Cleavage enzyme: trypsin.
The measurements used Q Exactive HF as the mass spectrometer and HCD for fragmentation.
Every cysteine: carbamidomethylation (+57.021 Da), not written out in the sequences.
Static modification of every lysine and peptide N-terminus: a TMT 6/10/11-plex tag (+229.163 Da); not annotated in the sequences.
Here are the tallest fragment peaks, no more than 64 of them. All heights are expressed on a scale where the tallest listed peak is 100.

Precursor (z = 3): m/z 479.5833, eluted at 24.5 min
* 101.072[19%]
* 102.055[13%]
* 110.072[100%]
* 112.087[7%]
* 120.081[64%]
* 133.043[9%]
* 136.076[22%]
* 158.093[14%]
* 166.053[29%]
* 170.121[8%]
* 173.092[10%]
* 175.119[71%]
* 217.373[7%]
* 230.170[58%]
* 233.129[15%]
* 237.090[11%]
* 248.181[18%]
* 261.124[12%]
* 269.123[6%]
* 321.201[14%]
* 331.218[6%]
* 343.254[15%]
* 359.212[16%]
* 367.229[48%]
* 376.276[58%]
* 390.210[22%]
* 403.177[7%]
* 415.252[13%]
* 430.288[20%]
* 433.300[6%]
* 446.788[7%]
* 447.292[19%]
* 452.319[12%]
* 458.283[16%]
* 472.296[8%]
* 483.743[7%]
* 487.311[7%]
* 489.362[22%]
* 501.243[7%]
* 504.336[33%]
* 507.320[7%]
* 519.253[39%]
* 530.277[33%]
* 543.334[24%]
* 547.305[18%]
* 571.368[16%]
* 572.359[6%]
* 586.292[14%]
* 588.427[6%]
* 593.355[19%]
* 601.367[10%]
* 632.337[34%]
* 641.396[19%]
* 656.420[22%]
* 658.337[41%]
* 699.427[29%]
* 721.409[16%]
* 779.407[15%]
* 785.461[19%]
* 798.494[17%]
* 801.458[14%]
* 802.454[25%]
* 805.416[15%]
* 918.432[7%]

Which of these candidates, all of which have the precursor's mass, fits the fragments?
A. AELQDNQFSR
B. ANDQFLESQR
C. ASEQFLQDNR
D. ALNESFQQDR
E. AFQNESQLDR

ANDQFLESQR, listed as B.

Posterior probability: 0.99
Identified fragments:
175.119	y1
390.210	y3
519.253	y4
632.337	y5
779.407	y6
415.252	b2
530.277	b3
658.337	b4
158.093	y1-NH3
501.243	y4-H2O
101.072	imm Q
102.055	imm E
112.087	imm R-NH3
120.081	imm F
230.170	whole tag